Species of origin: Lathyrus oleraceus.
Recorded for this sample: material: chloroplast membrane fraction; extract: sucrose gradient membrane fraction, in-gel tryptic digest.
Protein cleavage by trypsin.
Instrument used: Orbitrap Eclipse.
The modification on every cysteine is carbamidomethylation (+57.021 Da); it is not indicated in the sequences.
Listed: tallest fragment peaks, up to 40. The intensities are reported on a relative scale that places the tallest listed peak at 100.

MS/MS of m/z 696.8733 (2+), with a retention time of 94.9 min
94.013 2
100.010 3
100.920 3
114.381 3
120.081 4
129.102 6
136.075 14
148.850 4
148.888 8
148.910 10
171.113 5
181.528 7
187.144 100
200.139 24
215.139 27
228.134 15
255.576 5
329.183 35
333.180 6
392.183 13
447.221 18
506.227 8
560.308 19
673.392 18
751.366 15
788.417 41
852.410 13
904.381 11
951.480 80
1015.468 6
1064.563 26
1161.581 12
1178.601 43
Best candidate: TLNLYDILNADK
Confidence: 0.99
Molecular formula: C62H101N15O21
Calculated monoisotopic mass: 1391.7296 Da
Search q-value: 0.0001
Stretches of unproven order: T1-L2, A10-K12
Assigned peaks: 129.102 y1-H2O, 136.075 imm Y, 187.144 a2, 200.139 int LN-CO, 215.139 b2, 228.134 int LN, 329.183 b3, 333.180 y3, 392.183 int LYD, 447.221 y4, 506.227 int NLYD, 560.308 y5, 673.392 y6, 788.417 y7, 951.480 y8, 1064.563 y9, 1161.581 y10-NH3, 1178.601 y10